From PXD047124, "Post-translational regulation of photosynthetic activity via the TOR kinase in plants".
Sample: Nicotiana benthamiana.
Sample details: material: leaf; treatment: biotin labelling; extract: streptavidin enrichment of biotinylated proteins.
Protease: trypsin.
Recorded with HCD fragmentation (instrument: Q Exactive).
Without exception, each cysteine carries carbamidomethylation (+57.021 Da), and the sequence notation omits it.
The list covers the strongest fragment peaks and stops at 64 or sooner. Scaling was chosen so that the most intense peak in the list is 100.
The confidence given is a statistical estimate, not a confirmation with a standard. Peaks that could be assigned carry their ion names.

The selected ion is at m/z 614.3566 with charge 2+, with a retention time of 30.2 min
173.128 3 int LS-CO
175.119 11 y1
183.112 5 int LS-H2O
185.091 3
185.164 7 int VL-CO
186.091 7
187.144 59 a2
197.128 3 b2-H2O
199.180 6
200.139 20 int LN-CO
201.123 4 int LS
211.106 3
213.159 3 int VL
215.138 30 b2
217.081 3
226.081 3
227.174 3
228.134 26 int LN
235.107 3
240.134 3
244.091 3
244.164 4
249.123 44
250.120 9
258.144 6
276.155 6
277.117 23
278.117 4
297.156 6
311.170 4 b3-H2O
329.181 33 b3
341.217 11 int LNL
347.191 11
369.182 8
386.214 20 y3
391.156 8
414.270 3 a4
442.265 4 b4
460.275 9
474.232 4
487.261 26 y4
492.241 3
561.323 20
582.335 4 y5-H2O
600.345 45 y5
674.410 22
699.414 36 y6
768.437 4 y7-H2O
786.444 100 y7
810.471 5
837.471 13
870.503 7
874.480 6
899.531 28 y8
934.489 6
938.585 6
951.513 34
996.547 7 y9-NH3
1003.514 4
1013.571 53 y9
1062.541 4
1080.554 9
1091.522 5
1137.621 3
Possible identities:
* TLNLSVLTPNR (secure)
Modified residues: none
Chemical formula: C53H94N16O17
Source protein: ATP synthase epsilon chain, chloroplastic (atpE, Q3C1J6)
Position in protein: 2-12
Neutral mass: 1226.699 Da
Order not fixed by the main ion series: T1-L2, P9-N10
Further peaks fit a co-eluting peptide: FENYLTLAEK (2+), giving y2 276.155, b2 277.117, y3 347.191, y4 460.275, y5 561.323, y6 674.410, y7 837.471, y8 951.513, y9 1080.554